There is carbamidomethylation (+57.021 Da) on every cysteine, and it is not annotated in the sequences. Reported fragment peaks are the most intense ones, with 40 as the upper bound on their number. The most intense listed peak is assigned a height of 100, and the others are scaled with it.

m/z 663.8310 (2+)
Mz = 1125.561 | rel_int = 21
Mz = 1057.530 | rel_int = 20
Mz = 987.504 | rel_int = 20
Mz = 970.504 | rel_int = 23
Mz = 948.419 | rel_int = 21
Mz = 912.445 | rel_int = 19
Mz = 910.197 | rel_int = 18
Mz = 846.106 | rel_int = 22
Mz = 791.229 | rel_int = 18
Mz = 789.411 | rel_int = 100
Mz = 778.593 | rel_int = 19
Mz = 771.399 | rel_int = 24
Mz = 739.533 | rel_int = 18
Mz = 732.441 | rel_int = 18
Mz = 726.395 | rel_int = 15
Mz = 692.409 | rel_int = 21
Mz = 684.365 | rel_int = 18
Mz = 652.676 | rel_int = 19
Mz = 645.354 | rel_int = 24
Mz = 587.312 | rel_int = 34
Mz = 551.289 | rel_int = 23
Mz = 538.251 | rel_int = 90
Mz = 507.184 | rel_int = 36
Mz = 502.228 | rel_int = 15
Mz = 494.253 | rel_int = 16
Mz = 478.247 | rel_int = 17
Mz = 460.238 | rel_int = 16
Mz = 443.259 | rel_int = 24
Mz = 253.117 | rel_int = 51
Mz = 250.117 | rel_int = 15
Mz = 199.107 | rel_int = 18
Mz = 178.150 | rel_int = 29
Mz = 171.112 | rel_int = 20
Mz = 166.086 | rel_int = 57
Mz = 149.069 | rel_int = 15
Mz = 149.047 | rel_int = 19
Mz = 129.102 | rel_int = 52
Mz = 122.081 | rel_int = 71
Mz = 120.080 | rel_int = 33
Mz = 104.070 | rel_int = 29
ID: TTKGSGLGSPTSSF (90%)
Modified residues: none
Calculated monoisotopic mass: 1325.6463 Da
Precursor error: +0.9 ppm
Matched intensity: 38%
Protein: Forkhead box protein O3 (FOXO3, O43524)
Measured neutral mass: 1325.647 Da
Fragment ions:
Mz = 1125.561 | rel_int = 21 | annotation = ?
Mz = 1057.530 | rel_int = 20 | annotation = ?
Mz = 987.504 | rel_int = 20 | annotation = b11
Mz = 970.504 | rel_int = 23 | annotation = ?
Mz = 948.419 | rel_int = 21 | annotation = ?
Mz = 912.445 | rel_int = 19 | annotation = ?
Mz = 910.197 | rel_int = 18 | annotation = ?
Mz = 846.106 | rel_int = 22 | annotation = ?
Mz = 791.229 | rel_int = 18 | annotation = ?
Mz = 789.411 | rel_int = 100 | annotation = b9
Mz = 778.593 | rel_int = 19 | annotation = ?
Mz = 771.399 | rel_int = 24 | annotation = b9-H2O
Mz = 739.533 | rel_int = 18 | annotation = ?
Mz = 732.441 | rel_int = 18 | annotation = ?
Mz = 726.395 | rel_int = 15 | annotation = ?
Mz = 692.409 | rel_int = 21 | annotation = ?
Mz = 684.365 | rel_int = 18 | annotation = b8-H2O
Mz = 652.676 | rel_int = 19 | annotation = ?
Mz = 645.354 | rel_int = 24 | annotation = b7
Mz = 587.312 | rel_int = 34 | annotation = ?
Mz = 551.289 | rel_int = 23 | annotation = ?
Mz = 538.251 | rel_int = 90 | annotation = y5
Mz = 507.184 | rel_int = 36 | annotation = ?
Mz = 502.228 | rel_int = 15 | annotation = ?
Mz = 494.253 | rel_int = 16 | annotation = b11++
Mz = 478.247 | rel_int = 17 | annotation = ?
Mz = 460.238 | rel_int = 16 | annotation = ?
Mz = 443.259 | rel_int = 24 | annotation = ?
Mz = 253.117 | rel_int = 51 | annotation = y2
Mz = 250.117 | rel_int = 15 | annotation = ?
Mz = 199.107 | rel_int = 18 | annotation = ?
Mz = 178.150 | rel_int = 29 | annotation = ?
Mz = 171.112 | rel_int = 20 | annotation = ?
Mz = 166.086 | rel_int = 57 | annotation = y1
Mz = 149.069 | rel_int = 15 | annotation = ?
Mz = 149.047 | rel_int = 19 | annotation = ?
Mz = 129.102 | rel_int = 52 | annotation = ?
Mz = 122.081 | rel_int = 71 | annotation = ?
Mz = 120.080 | rel_int = 33 | annotation = Imm-F
Mz = 104.070 | rel_int = 29 | annotation = ?

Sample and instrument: Recorded for this sample: organism: Homo sapiens infected with Mycobacterium bovis BCG; strain: THP-1; material: macrophage-like cells (PMA-differentiated); treatment: infection with BCG-GFP; extract: HLA class I-bound peptides (W6/32 immunoprecipitation); fraction: pooled odd HPLC fractions. The peptides were analyzed without enzymatic digestion. The instrument was Orbitrap Fusion Lumos.